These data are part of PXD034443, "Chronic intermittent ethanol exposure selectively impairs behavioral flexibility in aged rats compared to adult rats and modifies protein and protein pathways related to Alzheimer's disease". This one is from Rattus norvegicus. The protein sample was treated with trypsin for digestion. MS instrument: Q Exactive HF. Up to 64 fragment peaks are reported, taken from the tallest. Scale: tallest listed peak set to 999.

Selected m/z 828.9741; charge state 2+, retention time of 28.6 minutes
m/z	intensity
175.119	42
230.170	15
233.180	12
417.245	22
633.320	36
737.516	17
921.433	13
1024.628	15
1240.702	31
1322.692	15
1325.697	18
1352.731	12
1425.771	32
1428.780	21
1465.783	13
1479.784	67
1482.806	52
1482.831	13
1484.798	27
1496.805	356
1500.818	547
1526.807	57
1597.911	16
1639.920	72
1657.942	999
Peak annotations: 175.119: y(1), 417.245: y(3), 633.320: y(5), 737.516: b(1), 1024.628: b(4), 1240.702: b(6), 1482.831: b(8)
Candidate peptides:
* (tmtpro)-K(tmtpro)ASESELER - probable, 90%
Theoretical neutral mass: 1655.9339 Da
Precursor error: -0.2 ppm
Intensity explained: 7%
Cleavages seen: 4 of 8
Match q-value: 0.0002
Measured neutral mass: 1655.934 Da
Residues the ladder does not order: A2-E4, S5-E6, L7-E8